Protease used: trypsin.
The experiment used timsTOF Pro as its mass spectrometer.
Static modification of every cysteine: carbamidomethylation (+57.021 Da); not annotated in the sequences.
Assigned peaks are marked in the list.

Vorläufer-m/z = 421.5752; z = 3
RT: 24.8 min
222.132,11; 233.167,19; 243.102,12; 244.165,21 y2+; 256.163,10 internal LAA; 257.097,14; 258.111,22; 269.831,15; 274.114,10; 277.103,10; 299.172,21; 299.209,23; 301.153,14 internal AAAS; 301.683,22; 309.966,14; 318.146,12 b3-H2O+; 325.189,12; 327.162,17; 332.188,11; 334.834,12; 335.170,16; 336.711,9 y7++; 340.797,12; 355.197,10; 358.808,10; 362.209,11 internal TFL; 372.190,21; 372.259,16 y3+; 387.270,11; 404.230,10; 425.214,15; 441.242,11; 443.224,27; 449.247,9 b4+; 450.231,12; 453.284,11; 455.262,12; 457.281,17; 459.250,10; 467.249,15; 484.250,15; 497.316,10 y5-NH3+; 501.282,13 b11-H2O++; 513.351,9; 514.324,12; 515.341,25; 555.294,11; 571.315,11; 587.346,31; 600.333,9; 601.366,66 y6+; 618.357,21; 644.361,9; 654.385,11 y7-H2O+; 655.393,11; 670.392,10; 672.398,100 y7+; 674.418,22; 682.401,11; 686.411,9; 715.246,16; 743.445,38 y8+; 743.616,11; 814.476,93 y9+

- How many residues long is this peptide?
  13 amino acid residues.

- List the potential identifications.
  * STFLAAASAAKPK, 0.99

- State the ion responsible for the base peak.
  The identity of the m/z 672.398 peak is y7+: the last 7 residues (ASAAKPK), charge 1+.

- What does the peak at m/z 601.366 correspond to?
  The signal at m/z 601.366 corresponds to y6+, namely the last 6 residues (SAAKPK), charge 1+.

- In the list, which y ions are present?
  y2, y3, y6, y7, y8 and y9.

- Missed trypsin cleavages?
  Missed cleavages: none.